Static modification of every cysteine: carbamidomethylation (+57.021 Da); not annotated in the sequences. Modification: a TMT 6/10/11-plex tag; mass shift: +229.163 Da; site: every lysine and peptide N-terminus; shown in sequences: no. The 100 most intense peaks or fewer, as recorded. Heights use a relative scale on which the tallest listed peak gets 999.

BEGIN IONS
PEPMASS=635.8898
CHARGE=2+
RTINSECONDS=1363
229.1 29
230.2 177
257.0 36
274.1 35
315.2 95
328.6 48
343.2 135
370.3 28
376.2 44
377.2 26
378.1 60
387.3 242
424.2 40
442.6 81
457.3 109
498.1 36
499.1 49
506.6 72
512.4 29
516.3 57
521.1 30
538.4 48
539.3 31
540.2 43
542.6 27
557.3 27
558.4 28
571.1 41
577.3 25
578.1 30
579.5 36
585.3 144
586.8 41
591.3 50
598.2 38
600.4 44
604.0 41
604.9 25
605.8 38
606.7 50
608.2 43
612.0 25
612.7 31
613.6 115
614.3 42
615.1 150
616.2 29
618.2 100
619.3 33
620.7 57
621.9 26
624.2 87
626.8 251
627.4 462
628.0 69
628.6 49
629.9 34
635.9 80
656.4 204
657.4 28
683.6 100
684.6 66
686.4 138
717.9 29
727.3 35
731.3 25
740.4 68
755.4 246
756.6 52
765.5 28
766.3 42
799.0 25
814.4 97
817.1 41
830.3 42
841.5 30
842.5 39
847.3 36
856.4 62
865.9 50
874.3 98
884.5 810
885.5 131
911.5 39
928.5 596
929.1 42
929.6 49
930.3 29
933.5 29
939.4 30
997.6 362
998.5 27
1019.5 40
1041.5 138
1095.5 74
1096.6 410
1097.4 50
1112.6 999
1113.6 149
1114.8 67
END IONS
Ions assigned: b6 = 884.5; y8 = 928.5; b8 = 1096.6; b7 = 997.6; p-18^2 = 626.8; b5 = 755.4; y3 = 387.3; b4 = 656.4; b3 = 585.3; y6 = 686.4; b1 = 343.2; b6 13C = 885.5; b2 = 457.3; y7 = 814.4; a1 = 315.2; y4 = 516.3; b5 13C = 756.6; y8-17 = 911.5; y2 = 274.1; b4 13C = 657.4; b7 13C = 998.5; a3 = 557.3
Match: INQAVEIVR
Certainty: 99%
Lower-ranked matches: none in contention
Modifications: only the fixed ones
Calculated monoisotopic mass: 1269.7608 Da
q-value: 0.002
Precursor neutral mass: 1269.765 Da

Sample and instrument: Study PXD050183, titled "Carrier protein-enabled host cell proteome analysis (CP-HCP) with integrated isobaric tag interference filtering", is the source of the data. organism=Escherichia coli. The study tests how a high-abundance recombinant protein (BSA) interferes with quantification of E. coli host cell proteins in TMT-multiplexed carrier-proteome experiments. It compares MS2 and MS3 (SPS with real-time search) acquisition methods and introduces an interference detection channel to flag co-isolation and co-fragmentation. Peptides were generated by digestion with trypsin. Recorded with CID fragmentation (instrument: Orbitrap Fusion). Fragment tolerance: 0.5 m/z.